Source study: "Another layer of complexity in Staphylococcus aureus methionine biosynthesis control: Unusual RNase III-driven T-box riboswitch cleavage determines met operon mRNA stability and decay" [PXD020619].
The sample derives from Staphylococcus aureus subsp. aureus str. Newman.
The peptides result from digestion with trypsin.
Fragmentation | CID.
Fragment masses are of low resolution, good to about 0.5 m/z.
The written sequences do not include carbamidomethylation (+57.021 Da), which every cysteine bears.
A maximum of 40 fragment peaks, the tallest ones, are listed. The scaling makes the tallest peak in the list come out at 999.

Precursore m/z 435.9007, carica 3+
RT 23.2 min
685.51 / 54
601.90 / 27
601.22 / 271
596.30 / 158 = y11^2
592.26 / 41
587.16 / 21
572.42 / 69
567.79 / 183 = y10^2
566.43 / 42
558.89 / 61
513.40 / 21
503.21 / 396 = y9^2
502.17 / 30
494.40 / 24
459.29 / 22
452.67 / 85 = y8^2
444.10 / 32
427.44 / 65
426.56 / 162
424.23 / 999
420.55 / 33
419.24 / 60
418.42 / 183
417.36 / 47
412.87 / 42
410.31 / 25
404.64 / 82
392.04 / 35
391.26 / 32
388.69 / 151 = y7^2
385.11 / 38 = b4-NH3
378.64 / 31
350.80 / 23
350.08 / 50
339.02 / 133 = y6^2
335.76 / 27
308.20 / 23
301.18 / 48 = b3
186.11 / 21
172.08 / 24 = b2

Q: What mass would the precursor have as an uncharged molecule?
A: 1304.680 Da. Working: subtract the proton mass 1.00728 from the m/z, then multiply by 3.

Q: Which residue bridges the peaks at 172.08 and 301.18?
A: Delta = 129.10; match: glutamate (E) (residue mass 129.04).

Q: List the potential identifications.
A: NGETQVGEVAK[Label:13C(6)15N(2)]R[Label:13C(6)15N(4)], very strong

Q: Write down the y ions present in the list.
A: y6, y7, y8, y9, y10 and y11.

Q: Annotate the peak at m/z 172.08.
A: The signal at m/z 172.08 corresponds to b2, namely the first 2 residues (NG), charge 1+.